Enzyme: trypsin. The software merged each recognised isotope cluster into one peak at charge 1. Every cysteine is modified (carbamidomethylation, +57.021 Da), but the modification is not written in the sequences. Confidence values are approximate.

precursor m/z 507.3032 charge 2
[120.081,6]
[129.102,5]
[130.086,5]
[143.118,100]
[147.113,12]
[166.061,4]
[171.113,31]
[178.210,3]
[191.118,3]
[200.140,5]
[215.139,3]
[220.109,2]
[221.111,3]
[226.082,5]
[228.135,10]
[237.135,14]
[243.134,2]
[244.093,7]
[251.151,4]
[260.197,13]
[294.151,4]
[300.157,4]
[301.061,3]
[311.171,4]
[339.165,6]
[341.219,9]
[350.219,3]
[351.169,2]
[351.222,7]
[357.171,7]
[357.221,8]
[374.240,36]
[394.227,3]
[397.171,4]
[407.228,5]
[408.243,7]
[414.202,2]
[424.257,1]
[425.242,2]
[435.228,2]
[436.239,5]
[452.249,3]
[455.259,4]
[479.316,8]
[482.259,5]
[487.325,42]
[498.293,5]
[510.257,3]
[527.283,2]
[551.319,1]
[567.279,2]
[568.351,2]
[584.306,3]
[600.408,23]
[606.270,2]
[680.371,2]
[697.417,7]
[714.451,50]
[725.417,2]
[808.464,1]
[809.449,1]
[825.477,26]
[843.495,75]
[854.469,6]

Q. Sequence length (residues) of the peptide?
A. Residue count: 9.

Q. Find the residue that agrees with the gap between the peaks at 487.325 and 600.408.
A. Subtraction gives 113.083, which matches the residue mass of leucine or isoleucine (L/I) (113.084).

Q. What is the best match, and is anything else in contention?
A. GLENLLNLK
ID confidence: confident

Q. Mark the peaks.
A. y1-H2O at 129.102, y1-NH3 at 130.086, a2 at 143.118, y1 at 147.113, b2 at 171.113, internal-NL-CO at 200.140, internal-LE-CO at 215.139, internal-EN-H2O at 226.082, internal-NL at 228.135, internal-LE at 243.134, internal-EN at 244.093, y2 at 260.197, b3 at 300.157, internal-NLL at 341.219, y3 at 374.240, b4-NH3 at 397.171, b4 at 414.202, internal-NLLN at 455.259, y4 at 487.325, prec-H2O++ at 498.293, b5-NH3 at 510.257, b5 at 527.283, y5 at 600.408, y6 at 714.451, y7-H2O at 825.477, y7 at 843.495

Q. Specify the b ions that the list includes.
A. b2, b3, b4 and b5.

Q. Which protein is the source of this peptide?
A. Dynein axonemal assembly factor 1 homolog (LOC113499323, A0A7E5W4K1, Trichoplusia ni), residues 137 to 145.

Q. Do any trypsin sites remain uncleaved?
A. None.

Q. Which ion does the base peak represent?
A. m/z 143.118 corresponds to a2, i.e. the first 2 residues (GL), charge 1+, minus CO.